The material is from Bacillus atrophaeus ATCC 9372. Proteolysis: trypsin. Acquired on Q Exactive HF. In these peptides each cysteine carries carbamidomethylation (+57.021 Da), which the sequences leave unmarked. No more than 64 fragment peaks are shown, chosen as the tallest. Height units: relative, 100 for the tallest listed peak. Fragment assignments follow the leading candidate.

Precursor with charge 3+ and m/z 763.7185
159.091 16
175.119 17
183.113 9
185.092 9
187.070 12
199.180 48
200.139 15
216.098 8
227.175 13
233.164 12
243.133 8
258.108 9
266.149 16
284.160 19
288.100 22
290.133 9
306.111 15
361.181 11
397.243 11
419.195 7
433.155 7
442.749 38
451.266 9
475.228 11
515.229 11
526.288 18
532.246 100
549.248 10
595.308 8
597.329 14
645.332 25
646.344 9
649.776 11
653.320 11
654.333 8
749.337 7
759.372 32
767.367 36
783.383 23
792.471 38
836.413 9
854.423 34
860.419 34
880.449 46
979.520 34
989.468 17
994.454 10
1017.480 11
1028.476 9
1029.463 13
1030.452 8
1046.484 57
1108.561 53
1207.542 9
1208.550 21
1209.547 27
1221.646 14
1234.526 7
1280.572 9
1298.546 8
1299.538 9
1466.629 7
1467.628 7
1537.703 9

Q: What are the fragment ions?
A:
532.246: y5
1046.484: y10
199.180: a2
860.419: y8
759.372: y7
1209.547: y11
645.332: y6
284.160: internal-PSV
526.288: internal-PSVLE
175.119: y1
989.468: y9
266.149: internal-PSV-H2O
227.175: b2
1029.463: y10-NH3
397.243: internal-IPSV
475.228: y4
361.181: y3
1028.476: y10-H2O
1280.572: y12
258.108: internal-EAG
1537.703: y15
1467.628: y14 isotope
1466.629: y14

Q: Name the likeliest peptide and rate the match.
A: LIPSVLEAGEAYGETNIGNGER [almost certain]
Probable co-eluting peptide: SSMIEVLNSDYIR, charge 2, m/z 763.88; its peaks: b3 306.111, b4 419.195, y3 451.266, y5 653.320, y6 767.367, y7 880.449, y8 979.520, y9 1108.561, y10 1221.646